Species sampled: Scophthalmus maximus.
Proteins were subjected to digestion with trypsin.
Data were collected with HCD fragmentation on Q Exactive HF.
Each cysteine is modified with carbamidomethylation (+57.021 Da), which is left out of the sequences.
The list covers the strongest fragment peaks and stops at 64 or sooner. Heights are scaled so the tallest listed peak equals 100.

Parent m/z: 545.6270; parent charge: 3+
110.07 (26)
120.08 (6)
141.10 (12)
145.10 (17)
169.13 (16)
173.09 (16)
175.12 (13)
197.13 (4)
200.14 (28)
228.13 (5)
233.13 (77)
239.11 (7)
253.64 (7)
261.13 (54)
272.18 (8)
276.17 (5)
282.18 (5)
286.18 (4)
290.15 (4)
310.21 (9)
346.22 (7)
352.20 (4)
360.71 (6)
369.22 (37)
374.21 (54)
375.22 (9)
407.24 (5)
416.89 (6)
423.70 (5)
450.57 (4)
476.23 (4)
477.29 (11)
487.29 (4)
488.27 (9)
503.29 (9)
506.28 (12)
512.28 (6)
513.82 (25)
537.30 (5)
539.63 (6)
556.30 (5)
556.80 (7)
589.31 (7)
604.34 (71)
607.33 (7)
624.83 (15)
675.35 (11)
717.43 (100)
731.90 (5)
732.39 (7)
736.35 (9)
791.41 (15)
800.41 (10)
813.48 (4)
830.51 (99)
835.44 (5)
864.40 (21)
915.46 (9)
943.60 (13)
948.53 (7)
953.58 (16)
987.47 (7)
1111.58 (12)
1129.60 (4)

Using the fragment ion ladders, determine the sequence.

Precursor (3+) at m/z 545.6270: neutral mass 1633.859 Da.

y series, reading in from the C-terminus, initial value water plus a proton (19.018):
y1 175.12: +156.10 = R
y2 272.18: +97.06 = P
y3 369.22: +97.04 = P
y4 506.28: +137.06 = H
y5 607.33: +101.05 = T
y7 835.44: +228.11 = possibly D + L/I, or E + V, or M + P (order not shown)
y8 948.53: +113.09 = L/I
y9 1111.58: +163.05 = Y
From the final y ion to the full peptide (MH+): 523.29 = an unresolved gap

b ions read from the N-terminal end; the starting point is a proton (1.007):
b2 173.09: +172.08 = possibly A + T (order not shown)
b3 286.18: +113.09 = L/I
b? 915.46: +629.28 = an unresolved gap
b? 1129.60: +214.14 = possibly L/I + T (order not shown)

Joining the ladders at b 286.18 and y 1111.58: 238.11 = possibly H + T (order not shown)
Joining the ladders at b 915.46 and y 835.44: 115.03 = D
Joining the ladders at b 915.46 and y 607.33: 113.08 = L/I

That gives [172.08]L[238.11]YLDLTHPPR; these steps do not settle the rest. Mass does not tell L from I, so L stands for either.

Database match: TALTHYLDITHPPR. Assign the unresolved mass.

- TA: calculated 172.085, observed 172.08
- TH: calculated 238.107, observed 238.11
The peptide's calculated mass is 1633.858 Da.

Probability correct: 99%
What each peak is:
175.12	y1
272.18	y2
369.22	y3
506.28	y4
253.64	y4 2+
607.33	y5
360.71	y6 2+
835.44	y7
948.53	y8
1111.58	y9
556.30	y9 2+
624.83	y10 2+
675.35	y11 2+
450.57	y11 3+
731.90	y12 2+
488.27	y12 3+
173.09	b2
286.18	b3
915.46	b8
1129.60	b10
352.20	y3-NH3
145.10	a2
539.63	precursor-H2O 3+
110.07	imm. H
556.80	y9 2+ iso1
Probable co-eluting peptide: M[Oxidation]LLITQVTR [z=2] - b2 261.13, y2 276.17, b3 374.21, b4 487.29, y4 503.29, y5 604.34, y6 717.43, y7 830.51, y8 943.60